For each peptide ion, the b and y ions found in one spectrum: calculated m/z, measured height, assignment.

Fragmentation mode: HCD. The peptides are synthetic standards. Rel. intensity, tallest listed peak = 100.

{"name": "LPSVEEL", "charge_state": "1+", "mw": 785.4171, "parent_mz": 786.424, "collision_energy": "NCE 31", "masses": [132.102,211.144,261.145,298.176,390.187,397.245,489.255,526.287,655.330,673.340], "heights": [16,55,19,100,12,56,11,98,76,98], "annotation": ["y1","b2","y2","b3","y3","b4","y4","b5","b6","y6"]}

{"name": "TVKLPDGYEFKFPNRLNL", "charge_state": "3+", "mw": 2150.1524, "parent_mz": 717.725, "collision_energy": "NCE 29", "masses": [132.102,201.123,246.145,270.181,329.218,442.302,574.832,629.373,713.374,726.426,749.396,806.910,855.436,873.494,911.978,976.025,1001.589,1003.509,1148.657,1278.673], "heights": [23,36,8,5,10,57,12,6,9,95,22,10,100,58,29,16,18,8,13,8], "annotation": ["y1","b2","y2","b5^2+","b3","b4","y9^2+","y5","b12^2+","y6","y12^2+","y13^2+","y14^2+","y7","y15^2+","y16^2+","y8","b9","y9","b11"]}

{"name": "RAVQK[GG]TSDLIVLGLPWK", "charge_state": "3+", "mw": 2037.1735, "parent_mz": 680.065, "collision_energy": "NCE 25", "masses": [147.113,327.214,333.192,349.209,399.733,430.245,443.249,455.272,500.762,557.304,600.350,613.846,663.380,697.410,713.434,719.922,748.433,798.458,804.975,812.503,885.490,925.587,1000.517,1038.671,1113.601,1153.698,1226.685,1240.730], "heights": [9,9,4,2,4,46,3,20,18,62,100,67,46,10,62,25,17,5,13,95,4,36,10,7,10,7,6,4], "annotation": ["y1","b3","y2","b5^2+","b6^2+","y3","b7^2+","b4","b8^2+","b9^2+","y5","b10^2+","b11^2+","b5","y6","b12^2+","b13^2+","b6","b14^2+","y7","b7","y8","b8","y9","b9","y10","b10","y11"]}

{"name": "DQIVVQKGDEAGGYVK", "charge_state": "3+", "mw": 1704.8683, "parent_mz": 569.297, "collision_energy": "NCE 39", "masses": [147.113,244.093,246.181,262.147,357.177,409.245,456.245,466.266,512.259,523.287,576.288,594.325,625.822,675.357,723.367,838.394,895.416,1023.511,1151.569,1250.638], "heights": [30,100,15,1,13,4,4,5,8,17,3,14,4,3,11,5,38,23,3,3], "annotation": ["y1","b2","y2","y5^2+","b3","y3","b4","y4","y10^2+","y5","y11^2+","y6","y12^2+","y13^2+","y7","y8","y9","y10","y11","y12"]}

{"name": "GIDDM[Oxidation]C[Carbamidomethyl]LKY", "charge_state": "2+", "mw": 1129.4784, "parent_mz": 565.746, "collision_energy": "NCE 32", "masses": [171.113,182.081,286.140,310.176,401.167,423.260,548.202,583.291,708.233,730.326,821.317,845.353,960.380], "heights": [41,26,8,63,3,10,3,18,8,19,3,20,100], "annotation": ["b2","y1","b3","y2","b4","y3","b5","y4","b6","y5","b7","y6","y7"]}

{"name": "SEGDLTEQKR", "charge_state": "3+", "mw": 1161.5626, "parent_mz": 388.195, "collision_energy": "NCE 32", "masses": [175.119,217.082,303.214,331.185,387.727,431.272,445.241,473.751,560.315,661.363,774.447], "heights": [52,19,9,23,21,32,9,19,54,100,15], "annotation": ["y1","b2","y2","y5^2+","y6^2+","y3","y7^2+","y8^2+","y4","y5","y6"]}

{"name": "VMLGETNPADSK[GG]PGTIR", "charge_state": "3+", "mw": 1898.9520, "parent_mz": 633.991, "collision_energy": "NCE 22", "masses": [175.119,231.116,272.166,344.200,530.264,543.325,578.309,635.331,679.324,685.855,745.355,750.376,778.887,785.463,835.429,872.495,900.949,987.522,1028.472,1155.612], "heights": [1,28,3,5,2,21,10,5,2,8,3,6,49,2,100,4,9,3,1,8], "annotation": ["y1","b2","y5^2+","b3","b5","y5","y10^2+","y11^2+","b12^2+","y12^2+","b7","y13^2+","y14^2+","y6","y15^2+","y7","y16^2+","y8","b10","y10"]}

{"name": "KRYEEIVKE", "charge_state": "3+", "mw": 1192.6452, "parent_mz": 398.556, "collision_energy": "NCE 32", "masses": [148.060,276.155,285.203,289.158,353.680,375.224,410.222,448.267,488.308,577.309,617.350,706.352,819.436,918.504], "heights": [100,90,3,6,13,35,16,6,13,16,6,81,42,19], "annotation": ["y1","y2","b2","b4^2+","b5^2+","y3","b6^2+","b3","y4","b4","y5","b5","b6","b7"]}

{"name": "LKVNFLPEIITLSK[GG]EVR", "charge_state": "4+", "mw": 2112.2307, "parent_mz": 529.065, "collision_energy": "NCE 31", "masses": [175.119,274.187,301.687,323.188,341.255,358.229,366.704,403.230,406.755,423.246,455.298,466.937,471.276,473.769,530.311,584.360,586.854,602.366,645.368,651.375,667.389,699.901,715.450,732.400,756.443,845.484,941.545,946.532,1054.630,1059.616,1172.700,1301.742], "heights": [18,20,2,9,3,3,21,21,6,13,11,59,3,16,21,6,8,100,30,6,9,89,76,74,3,35,16,69,3,31,14,3], "annotation": ["y1","y2","b5^2+","y4^2+","b3","b6^2+","y5^2+","y3","b7^2+","y6^2+","b4","y11^3+","b8^2+","y7^2+","y8^2+","b10^2+","y9^2+","b5","y4","y10^2+","y16^3+","y11^2+","b6","y5","y12^2+","y6","b8","y7","b9","y8","y9","y10"]}

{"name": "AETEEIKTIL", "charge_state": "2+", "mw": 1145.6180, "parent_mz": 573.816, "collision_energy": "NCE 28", "masses": [132.102,201.087,245.186,302.135,346.234,431.177,451.727,473.776,474.329,560.220,587.413,673.304,716.455,801.399,845.498,902.447,946.546,1015.531,1075.588], "heights": [57,100,13,20,3,6,5,17,41,15,31,14,44,8,30,72,64,16,2], "annotation": ["y1","b2","y2","b3","y3","b4","b8^2+","y8^2+","y4","b5","y5","b6","y6","b7","y7","b8","y8","b9","y9"]}

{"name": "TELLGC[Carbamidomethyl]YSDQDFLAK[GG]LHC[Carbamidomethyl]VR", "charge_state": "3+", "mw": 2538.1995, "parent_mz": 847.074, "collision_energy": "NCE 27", "masses": [175.119,231.098,274.187,344.182,434.218,457.266,499.272,514.287,571.277,629.348,674.318,684.361,686.861,750.891,808.404,851.920,926.499,933.452,997.536,1013.467,1041.978,1098.520,1110.620,1155.062,1257.688], "heights": [3,42,1,38,6,5,2,2,9,1,2,8,1,6,6,18,6,23,8,23,100,43,3,17,3], "annotation": ["y1","b2","y2","b3","y3","b4","y7^2+","b5","y4","y9^2+","b6","y5","y10^2+","y11^2+","y12^2+","y13^2+","y6","y14^2+","y7","y15^2+","y16^2+","y17^2+","y8","y18^2+","y9"]}

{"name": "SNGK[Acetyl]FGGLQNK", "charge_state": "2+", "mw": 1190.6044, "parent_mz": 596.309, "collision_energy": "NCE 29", "masses": [147.113,202.082,259.104,261.156,389.214,429.209,467.261,495.772,502.298,559.320,616.341,763.410,933.515,990.537], "heights": [17,25,18,19,8,11,4,2,2,11,64,100,12,37], "annotation": ["y1","b2","b3","y2","y3","b4","y8^2+","y9^2+","y4","y5","y6","y7","y8","y9"]}